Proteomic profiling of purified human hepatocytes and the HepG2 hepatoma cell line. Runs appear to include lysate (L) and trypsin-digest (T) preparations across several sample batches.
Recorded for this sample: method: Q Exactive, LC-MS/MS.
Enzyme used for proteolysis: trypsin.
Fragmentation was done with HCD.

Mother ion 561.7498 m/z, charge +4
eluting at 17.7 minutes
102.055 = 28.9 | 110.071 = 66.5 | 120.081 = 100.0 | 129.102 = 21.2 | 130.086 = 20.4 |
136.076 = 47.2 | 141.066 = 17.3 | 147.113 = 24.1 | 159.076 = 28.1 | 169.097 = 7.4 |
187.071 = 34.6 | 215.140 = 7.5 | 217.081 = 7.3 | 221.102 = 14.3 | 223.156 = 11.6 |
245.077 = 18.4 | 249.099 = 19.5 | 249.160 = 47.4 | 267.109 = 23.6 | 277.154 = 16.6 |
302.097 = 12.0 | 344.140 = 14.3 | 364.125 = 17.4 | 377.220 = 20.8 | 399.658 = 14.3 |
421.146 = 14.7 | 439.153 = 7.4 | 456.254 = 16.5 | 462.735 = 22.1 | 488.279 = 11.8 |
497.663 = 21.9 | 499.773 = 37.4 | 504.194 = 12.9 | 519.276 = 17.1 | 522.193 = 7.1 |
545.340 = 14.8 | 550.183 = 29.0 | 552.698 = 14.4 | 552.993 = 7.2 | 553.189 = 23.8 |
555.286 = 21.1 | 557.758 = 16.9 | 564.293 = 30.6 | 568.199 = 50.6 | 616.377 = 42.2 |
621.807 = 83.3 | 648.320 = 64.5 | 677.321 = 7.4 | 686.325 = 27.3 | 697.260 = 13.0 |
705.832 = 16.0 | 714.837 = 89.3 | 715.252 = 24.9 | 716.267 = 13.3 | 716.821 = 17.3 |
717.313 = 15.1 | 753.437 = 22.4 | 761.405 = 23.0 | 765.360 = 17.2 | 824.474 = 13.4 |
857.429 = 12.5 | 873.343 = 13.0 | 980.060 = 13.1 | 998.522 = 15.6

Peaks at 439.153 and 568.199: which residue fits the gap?
The separation is 129.046, consistent with glutamate (E) at residue mass 129.043.

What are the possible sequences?
1. EHDGEFTGEDESSAHALERK: 0.99

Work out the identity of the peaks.
102.055 -> a1 | 110.071 -> imm. H | 120.081 -> imm. F | 129.102 -> y1-H2O | 130.086 -> y1-NH3 | 141.066 -> internal TG-H2O | 147.113 -> y1 | 159.076 -> internal TG | 187.071 -> internal GE | 217.081 -> internal ES | 245.077 -> internal ED | 249.099 -> b2-H2O | 267.109 -> b2 | 302.097 -> internal DGE | 364.125 -> b3-H2O | 377.220 -> y6++ | 399.658 -> b7-H2O++ | 421.146 -> b4-H2O | 439.153 -> b4 | 456.254 -> y8++ | 499.773 -> y9++ | 545.340 -> y4 | 550.183 -> b5-H2O | 555.286 -> y10-H2O++ | 564.293 -> y10++ | 568.199 -> b5 | 616.377 -> y5 | 621.807 -> y11++ | 677.321 -> y12-H2O++ | 686.325 -> y12++ | 697.260 -> b6-H2O | 705.832 -> y13-H2O++ | 714.837 -> y13++ | 753.437 -> y6 | 765.360 -> y14++ | 824.474 -> y7 | 873.343 -> b8 | 998.522 -> y9

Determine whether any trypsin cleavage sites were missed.
1: after R19.

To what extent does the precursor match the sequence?
Calculated m/z: 561.7504; error: -1.2 ppm.

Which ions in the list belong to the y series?
y1, y4, y5, y6, y7, y8, y9, y10, y11, y12, y13 and y14.

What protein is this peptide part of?
Bromodomain adjacent to zinc finger domain protein 2B (BAZ2B, Q9UIF8), residues 1846 to 1865.